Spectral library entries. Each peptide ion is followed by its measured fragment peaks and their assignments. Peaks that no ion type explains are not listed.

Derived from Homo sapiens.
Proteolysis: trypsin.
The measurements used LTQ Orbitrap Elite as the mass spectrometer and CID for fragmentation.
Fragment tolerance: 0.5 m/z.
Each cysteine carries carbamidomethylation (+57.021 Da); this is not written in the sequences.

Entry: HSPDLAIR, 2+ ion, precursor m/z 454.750
225.13/2702 [b2]
271.23/1219 [y2-NH3]
322.24/772 [b3]
343.18/1212 [y6^2]
472.27/644 [y4]
587.50/950 [y5]
588.52/410 [y5 M+1]
603.17/1348 [b6-H2O]
684.42/9999 [y6]
685.52/1787 [y6 M+1]
771.57/973 [y7]
Confidence: good